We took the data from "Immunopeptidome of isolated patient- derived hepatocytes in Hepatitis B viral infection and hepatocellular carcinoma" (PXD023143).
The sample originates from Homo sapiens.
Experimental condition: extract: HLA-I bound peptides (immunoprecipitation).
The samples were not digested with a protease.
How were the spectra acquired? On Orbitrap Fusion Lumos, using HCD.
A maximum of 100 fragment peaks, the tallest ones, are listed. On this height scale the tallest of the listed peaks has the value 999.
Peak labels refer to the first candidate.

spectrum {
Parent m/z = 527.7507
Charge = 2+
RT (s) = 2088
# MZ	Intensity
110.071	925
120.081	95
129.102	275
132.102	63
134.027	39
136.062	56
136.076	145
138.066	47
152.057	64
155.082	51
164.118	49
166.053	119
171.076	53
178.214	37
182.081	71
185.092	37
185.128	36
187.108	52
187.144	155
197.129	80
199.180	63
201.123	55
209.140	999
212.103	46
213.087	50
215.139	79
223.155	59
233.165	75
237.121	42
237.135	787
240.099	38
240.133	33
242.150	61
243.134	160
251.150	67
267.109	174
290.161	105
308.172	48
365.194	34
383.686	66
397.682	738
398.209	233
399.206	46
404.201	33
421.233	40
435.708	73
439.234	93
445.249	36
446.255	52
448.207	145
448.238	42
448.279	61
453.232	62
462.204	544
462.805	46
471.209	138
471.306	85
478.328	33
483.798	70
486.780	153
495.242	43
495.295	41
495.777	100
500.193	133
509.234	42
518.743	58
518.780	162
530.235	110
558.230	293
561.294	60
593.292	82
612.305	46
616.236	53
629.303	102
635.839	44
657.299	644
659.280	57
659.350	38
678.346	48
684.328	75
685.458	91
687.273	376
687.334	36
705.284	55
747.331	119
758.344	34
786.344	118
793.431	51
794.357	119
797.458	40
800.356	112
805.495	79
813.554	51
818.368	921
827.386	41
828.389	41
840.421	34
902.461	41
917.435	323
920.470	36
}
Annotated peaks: [(110.071, "immonium H"), (132.102, "y1"), (136.076, "immonium Y"), (209.140, "a2"), (237.135, "b2"), (243.134, "y2-18"), (267.109, "EH internal"), (290.161, "b3-18"), (308.172, "b3"), (365.194, "b4"), (397.682, "b7^2+"), (462.204, "b8^2+"), (509.234, "y4-18"), (518.743, "parent-18^2+"), (629.303, "a6"), (657.299, "b6"), (747.331, "y6"), (794.357, "b7"), (800.356, "y7-18"), (818.368, "y7"), (917.435, "y8")]
Top candidate: HVAGYEHEL
Estimated probability: 99%
Mods: none; Elemental formula: C47H67N13O15; Backbone bonds with an ion: 7 of 8; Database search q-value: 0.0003; Order not shown by the fragments: Y5-E6